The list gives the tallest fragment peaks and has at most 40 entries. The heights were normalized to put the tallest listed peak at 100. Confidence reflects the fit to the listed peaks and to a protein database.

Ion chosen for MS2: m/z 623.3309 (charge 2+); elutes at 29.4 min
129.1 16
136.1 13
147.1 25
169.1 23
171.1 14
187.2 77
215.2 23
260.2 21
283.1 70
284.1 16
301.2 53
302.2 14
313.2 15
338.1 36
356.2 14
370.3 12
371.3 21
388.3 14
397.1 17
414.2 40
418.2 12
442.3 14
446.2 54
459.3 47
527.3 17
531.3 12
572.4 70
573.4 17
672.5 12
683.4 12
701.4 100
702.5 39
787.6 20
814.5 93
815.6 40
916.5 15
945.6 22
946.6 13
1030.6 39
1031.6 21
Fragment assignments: y(1)-H2O at 129.1 | y(1) at 147.1 | b(2)-H2O at 169.1 | b(2) at 187.2 | y(2) at 260.2 | b(3)-H2O at 283.1 | b(3) at 301.2 | y(3)-H2O at 370.3 | y(3)-NH3 at 371.3 | y(3) at 388.3 | b(4)-H2O at 414.2 | y(4)-NH3 at 442.3 | y(4) at 459.3 | b(5)-H2O at 527.3 | y(5) at 572.4 | y(5) 13C at 573.4 | y(6)-H2O at 683.4 | y(6) at 701.4 | y(6) 13C at 702.5 | y(7) at 814.5 | y(7) 13C at 815.6 | y(8) at 945.6 | y(8) 13C at 946.6
Call: EGNMLEIAQIK, secure
Formula: C53H92N14O18S | Precursor error: +3.0 ppm | Matched intensity: 71% | Backbone bonds with an ion: 9 of 10 | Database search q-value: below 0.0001 | Protein: PEFG-CTERM sorting domain-containing protein (Nmar_0342, A9A454) | Location: 52-62 | Taxon: Nitrosopumilus maritimus | Neutral mass: 1244.647 Da

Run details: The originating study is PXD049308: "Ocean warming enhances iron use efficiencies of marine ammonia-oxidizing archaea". Organism: Nitrosopumilus maritimus SCM1. Conditions of this sample: strain: SCM1; material: whole cells; medium: trace metal clean medium with 1 mM ammonia. Enzyme used for proteolysis: trypsin. Source instrument: Orbitrap Fusion. Low-resolution MS/MS; allow 0.5 m/z on fragment masses.